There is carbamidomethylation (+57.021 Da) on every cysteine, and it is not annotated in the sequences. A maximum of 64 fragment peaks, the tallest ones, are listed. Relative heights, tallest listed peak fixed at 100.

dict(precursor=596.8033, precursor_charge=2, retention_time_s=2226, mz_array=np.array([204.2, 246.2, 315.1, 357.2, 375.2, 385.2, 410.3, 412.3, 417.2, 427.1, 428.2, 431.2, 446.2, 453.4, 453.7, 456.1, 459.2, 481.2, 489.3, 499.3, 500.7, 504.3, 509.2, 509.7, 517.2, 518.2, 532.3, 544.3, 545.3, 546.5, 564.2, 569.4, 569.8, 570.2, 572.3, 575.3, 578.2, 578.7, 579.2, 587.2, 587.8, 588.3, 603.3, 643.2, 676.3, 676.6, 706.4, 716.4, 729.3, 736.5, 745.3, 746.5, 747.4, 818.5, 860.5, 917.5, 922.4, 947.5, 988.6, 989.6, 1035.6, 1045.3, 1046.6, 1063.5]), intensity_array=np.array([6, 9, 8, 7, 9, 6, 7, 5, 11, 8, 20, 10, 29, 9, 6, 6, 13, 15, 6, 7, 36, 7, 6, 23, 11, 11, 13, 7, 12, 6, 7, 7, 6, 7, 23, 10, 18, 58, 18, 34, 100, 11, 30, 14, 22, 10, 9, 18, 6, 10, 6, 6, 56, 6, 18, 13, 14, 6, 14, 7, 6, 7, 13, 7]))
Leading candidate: SSTGLATEAEVK, probability 99%
Calculated mass: 1191.5983 Da; Error: -5.2 ppm; Backbone bonds with an ion: 9 of 11; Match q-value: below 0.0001; Source protein: Cation-transporting ATPase (AB1Y20_000527, A0AB34KAP0); Protein's organism: Prymnesium parvum; Order not shown by the fragments: E8-A9
Assigned peaks: 246.2: y2+; 315.1: b4-H2O+; 357.2: y3-H2O+; 375.2: y3+; 428.2: b5-H2O+; 431.2: y8++; 446.2: b5+ or y4+; 459.2: y9++; 489.3: a6+; 499.3: b6-H2O+; 509.7: y10++; 517.2: b6+; 575.3: y5+; 587.8: parent-H2O++; 676.3: y6+; 747.4: y7+; 818.5: b9+; 860.5: y8+; 917.5: y9+; 947.5: b10+; 1046.6: b11+

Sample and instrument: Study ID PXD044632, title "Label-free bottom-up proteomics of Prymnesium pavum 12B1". Taxon: Prymnesium parvum. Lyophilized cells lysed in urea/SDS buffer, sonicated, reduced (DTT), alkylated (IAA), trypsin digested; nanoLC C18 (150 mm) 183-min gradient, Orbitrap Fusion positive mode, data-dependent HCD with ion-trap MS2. Sample conditions: strain: 12B1; material: lyophilized cell pellet; extract: tryptic peptides (urea/SDS lysate). The sample was digested using trypsin. For these measurements the instrument was Orbitrap Fusion and fragmentation was done by CID. Fragment m/z values are accurate only to about 0.5.